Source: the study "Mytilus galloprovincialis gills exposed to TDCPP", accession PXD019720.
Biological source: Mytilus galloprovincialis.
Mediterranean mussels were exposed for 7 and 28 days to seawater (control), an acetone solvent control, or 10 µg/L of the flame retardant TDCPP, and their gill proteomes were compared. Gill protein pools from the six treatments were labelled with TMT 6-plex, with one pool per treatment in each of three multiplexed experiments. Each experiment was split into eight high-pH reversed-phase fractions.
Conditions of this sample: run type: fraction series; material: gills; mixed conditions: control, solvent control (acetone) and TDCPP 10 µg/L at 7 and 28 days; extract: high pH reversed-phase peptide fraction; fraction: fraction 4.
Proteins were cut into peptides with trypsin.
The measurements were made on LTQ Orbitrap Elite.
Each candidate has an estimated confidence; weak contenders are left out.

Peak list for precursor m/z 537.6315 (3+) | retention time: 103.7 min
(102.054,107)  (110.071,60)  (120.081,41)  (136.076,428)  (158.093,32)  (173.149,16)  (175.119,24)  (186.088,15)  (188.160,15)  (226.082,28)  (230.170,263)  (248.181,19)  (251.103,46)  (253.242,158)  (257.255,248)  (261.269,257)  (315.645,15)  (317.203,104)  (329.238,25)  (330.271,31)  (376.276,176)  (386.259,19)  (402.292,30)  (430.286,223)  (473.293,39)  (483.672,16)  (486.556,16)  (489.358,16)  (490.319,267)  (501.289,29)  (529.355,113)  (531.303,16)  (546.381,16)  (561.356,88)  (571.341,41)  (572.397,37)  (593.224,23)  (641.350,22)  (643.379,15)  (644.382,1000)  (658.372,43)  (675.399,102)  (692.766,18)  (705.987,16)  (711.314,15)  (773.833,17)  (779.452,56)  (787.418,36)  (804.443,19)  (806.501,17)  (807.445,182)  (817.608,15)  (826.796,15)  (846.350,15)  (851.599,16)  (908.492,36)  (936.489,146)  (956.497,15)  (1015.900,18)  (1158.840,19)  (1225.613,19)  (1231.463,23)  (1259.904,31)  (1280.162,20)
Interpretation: (tmt)-SLVDYENANK(tmt)
Match probability: 0.99
Calculated mass: 1609.8717 Da | Share of listed intensity explained: 69% | Precursor neutral mass: 1609.873 Da | Order taken from the database: none
Labelled peaks:
(102.054,107) [Imm-E]  (110.071,60) [n/a]  (120.081,41) [n/a]  (136.076,428) [Imm-Y]  (158.093,32) [NA-CO internal]  (173.149,16) [n/a]  (175.119,24) [n/a]  (186.088,15) [NA internal]  (188.160,15) [n/a]  (226.082,28) [n/a]  (230.170,263) [intact tag]  (248.181,19) [n/a]  (251.103,46) [n/a]  (253.242,158) [n/a]  (257.255,248) [n/a]  (261.269,257) [n/a]  (315.645,15) [n/a]  (317.203,104) [b1]  (329.238,25) [n/a]  (330.271,31) [n/a]  (376.276,176) [y1]  (386.259,19) [n/a]  (402.292,30) [a2]  (430.286,223) [b2]  (473.293,39) [y2-NH3]  (483.672,16) [n/a]  (486.556,16) [n/a]  (489.358,16) [n/a]  (490.319,267) [y2]  (501.289,29) [n/a]  (529.355,113) [b3]  (531.303,16) [n/a]  (546.381,16) [n/a]  (561.356,88) [y3]  (571.341,41) [n/a]  (572.397,37) [n/a]  (593.224,23) [n/a]  (641.350,22) [n/a]  (643.379,15) [n/a]  (644.382,1000) [b4]  (658.372,43) [y4-NH3]  (675.399,102) [y4]  (692.766,18) [n/a]  (705.987,16) [n/a]  (711.314,15) [n/a]  (773.833,17) [n/a]  (779.452,56) [a5]  (787.418,36) [y5-NH3]  (804.443,19) [y5]  (806.501,17) [n/a]  (807.445,182) [b5]  (817.608,15) [n/a]  (826.796,15) [n/a]  (846.350,15) [n/a]  (851.599,16) [n/a]  (908.492,36) [a6]  (936.489,146) [b6]  (956.497,15) [n/a]  (1015.900,18) [n/a]  (1158.840,19) [n/a]  (1225.613,19) [n/a]  (1231.463,23) [n/a]  (1259.904,31) [n/a]  (1280.162,20) [n/a]